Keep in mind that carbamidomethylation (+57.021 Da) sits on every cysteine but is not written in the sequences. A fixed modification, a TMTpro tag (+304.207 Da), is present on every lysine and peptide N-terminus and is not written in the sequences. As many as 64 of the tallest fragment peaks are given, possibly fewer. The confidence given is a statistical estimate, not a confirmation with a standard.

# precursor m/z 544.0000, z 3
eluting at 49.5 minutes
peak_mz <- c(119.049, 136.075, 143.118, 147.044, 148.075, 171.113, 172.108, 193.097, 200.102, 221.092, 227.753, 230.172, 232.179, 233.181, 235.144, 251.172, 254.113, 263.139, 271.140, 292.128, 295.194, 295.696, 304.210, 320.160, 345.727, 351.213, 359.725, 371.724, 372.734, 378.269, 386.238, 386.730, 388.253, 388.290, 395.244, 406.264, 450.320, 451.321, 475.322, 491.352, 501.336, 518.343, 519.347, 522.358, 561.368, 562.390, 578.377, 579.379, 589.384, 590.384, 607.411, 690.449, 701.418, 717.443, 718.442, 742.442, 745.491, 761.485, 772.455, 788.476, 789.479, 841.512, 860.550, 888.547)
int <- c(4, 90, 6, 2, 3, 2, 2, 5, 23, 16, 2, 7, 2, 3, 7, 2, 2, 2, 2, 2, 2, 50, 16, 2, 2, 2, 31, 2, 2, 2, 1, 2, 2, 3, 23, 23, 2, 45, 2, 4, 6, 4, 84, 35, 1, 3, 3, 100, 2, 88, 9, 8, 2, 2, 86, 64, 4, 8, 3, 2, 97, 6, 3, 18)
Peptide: TIAQAVYGAK (firm)
Modifications: only the fixed ones
Cleavages seen: 9 of 9
Protein match: Monofunctional C1-tetrahydrofolate synthase, mitochondrial (MTHFD1L, Q6UB35)
Residues: 871-880
Taxon: Homo sapiens
Peak assignments: imm(Y) at 136.075 | internal-AV-28 at 143.118 | internal-AV at 171.113 | internal-AQ-28 at 172.108 | internal-YG-28 at 193.097 | internal-AQ at 200.102 | internal-YG at 221.092 | internal-VY-28 at 235.144 | internal-VY at 263.139 | internal-AQA at 271.140 | internal-YGA at 292.128 | internal-VYG at 320.160 | y4^2 at 371.724 | a1 at 378.269 | b1 at 406.264 | y1 at 451.321 | a2 at 491.352 | b2-18 at 501.336 | b2 at 519.347 | y2 at 522.358 | y3-18 at 561.368 | a3 at 562.390 | y3 at 579.379 | b3 at 590.384 | a4 at 690.449 | b4-17 at 701.418 | b4 at 718.442 | y4 at 742.442 | a5 at 761.485 | b5-17 at 772.455 | b5 at 789.479 | y5 at 841.512 | a6 at 860.550 | b6 at 888.547

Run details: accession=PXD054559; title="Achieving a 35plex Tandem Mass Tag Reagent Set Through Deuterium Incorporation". This one is from Homo sapiens. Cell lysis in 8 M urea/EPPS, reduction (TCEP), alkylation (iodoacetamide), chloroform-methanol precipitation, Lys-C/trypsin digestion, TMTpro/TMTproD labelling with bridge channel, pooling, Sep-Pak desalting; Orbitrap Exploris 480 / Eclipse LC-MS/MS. Recorded for this sample: material: cells. Proteins were digested with trypsin. Method used for fragmentation: HCD.